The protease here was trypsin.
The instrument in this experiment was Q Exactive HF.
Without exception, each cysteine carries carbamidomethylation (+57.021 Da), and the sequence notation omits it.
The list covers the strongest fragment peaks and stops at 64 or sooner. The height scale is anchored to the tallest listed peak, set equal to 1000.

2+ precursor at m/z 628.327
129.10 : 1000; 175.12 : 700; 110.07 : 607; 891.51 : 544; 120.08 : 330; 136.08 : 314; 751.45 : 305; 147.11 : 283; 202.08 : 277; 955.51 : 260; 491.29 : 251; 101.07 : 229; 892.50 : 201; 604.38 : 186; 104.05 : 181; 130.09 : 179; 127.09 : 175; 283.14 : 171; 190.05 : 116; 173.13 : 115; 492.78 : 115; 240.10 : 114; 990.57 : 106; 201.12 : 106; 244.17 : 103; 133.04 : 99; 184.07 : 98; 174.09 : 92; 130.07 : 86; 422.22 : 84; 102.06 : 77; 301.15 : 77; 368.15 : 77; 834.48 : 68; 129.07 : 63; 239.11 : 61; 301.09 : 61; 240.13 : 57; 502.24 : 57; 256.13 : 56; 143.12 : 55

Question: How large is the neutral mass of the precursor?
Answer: Using (m/z − 1.00728) × 2, the mass is 1254.639 Da.

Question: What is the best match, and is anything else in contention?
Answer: NSVGM[Oxidation]FISTKR, confident, 99%

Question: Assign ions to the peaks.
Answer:
- 175.12: y1 +R
- 491.29: y4 +STK
- 604.38: y5 +I
- 751.45: y6 +F
- 955.51: y8 +GM[Oxidation]
- 202.08: b2 +NS
- 301.15: b3 +V
- 891.51: y8-CH4SO
- 990.57: y9-CH4SO
- 184.07: b2-H2O
- 283.14: b3-H2O
- 174.09: a2
- 104.05: imm. M
- 120.08: imm. F